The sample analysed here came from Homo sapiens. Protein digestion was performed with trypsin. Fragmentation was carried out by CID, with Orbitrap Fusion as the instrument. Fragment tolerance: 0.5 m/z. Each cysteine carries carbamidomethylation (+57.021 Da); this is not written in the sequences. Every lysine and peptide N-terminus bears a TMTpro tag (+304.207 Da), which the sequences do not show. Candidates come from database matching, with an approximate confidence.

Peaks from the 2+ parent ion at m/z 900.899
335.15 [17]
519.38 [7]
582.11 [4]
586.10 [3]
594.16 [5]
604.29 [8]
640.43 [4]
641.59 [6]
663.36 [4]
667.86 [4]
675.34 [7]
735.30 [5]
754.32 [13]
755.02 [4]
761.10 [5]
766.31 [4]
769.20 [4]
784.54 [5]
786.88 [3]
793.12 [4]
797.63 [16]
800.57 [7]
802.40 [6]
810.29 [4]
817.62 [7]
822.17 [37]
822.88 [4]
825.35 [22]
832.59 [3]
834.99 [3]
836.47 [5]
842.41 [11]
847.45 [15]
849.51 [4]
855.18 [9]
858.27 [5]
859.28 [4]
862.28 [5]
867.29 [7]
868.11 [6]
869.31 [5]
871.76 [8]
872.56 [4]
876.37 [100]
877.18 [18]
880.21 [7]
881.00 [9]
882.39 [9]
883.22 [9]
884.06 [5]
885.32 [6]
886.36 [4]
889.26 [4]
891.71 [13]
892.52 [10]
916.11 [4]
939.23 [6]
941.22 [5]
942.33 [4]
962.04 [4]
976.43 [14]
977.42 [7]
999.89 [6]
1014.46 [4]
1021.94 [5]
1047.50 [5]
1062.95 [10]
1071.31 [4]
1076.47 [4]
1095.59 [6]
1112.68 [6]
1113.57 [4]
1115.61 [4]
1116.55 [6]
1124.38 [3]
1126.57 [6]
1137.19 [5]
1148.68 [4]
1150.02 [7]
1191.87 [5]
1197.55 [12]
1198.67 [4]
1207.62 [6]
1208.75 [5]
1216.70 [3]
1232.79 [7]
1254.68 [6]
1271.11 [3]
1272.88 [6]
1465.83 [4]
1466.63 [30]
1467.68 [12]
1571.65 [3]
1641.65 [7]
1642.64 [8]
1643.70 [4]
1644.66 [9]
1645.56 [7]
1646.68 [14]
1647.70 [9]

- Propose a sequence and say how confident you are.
  CECAPGFAGPDCR (prob. 99%)

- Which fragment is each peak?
  y2	335.15
y5	604.29
y6	675.34
b3	754.32
y7	822.17
b4	825.35
prec-H2O++	891.71
y9	976.43
y9 isotope	977.42
y10	1047.50
b7	1126.57
b8	1197.55
b8 isotope	1198.67
b9	1254.68
b11	1466.63
b11 isotope	1467.68

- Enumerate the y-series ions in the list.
  y2, y5, y6, y7, y9 and y10.

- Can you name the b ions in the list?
  b3, b4, b7, b8, b9 and b11.